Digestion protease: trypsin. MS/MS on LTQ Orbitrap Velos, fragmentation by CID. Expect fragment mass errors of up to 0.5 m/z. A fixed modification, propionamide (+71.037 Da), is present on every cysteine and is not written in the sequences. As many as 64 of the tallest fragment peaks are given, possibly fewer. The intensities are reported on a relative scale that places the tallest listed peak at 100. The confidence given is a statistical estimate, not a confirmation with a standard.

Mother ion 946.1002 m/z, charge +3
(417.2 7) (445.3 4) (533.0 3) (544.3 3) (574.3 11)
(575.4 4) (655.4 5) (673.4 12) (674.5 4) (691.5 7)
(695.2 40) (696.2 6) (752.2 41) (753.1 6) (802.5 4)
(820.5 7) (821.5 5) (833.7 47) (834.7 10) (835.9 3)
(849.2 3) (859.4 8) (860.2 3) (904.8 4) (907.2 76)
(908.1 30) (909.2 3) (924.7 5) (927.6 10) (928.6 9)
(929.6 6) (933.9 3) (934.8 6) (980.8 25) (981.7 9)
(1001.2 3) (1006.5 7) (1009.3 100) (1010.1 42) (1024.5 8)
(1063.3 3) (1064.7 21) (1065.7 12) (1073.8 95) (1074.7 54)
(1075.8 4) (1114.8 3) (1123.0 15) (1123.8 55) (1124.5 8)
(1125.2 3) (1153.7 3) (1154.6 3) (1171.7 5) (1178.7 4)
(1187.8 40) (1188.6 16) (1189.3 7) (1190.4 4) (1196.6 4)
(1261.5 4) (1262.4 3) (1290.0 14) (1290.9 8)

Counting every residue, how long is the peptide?
Residue count: 23.

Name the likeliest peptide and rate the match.
1) EEGFEVEGFFYNPNIHPYSEYLR	99%

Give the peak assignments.
445.3 -> b4-H2O | 574.3 -> b5-H2O | 575.4 -> b5-H2O isotope | 673.4 -> b6-H2O or y16 3+ | 691.5 -> b6 | 695.2 -> y11 2+ | 752.2 -> y12 2+ | 820.5 -> b7 | 833.7 -> y13 2+ | 859.4 -> b8-H2O | 907.2 -> y14 2+ | 927.6 -> y7 | 980.8 -> y15 2+ | 1006.5 -> b9-H2O | 1009.3 -> y16 2+ | 1024.5 -> b9 | 1064.7 -> y8 or y17-H2O 2+ | 1073.8 -> y17 2+ | 1123.0 -> y18 2+ | 1187.8 -> y19 2+ | 1290.0 -> y21 2+

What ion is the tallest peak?
At m/z 1009.3: y16 2+, corresponding to the last 16 residues (GFFYNPNIHPYSEYLR), charge 2+.

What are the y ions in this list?
y7, y11, y12, y13, y14, y15, y16, y17, y18, y19 and y21.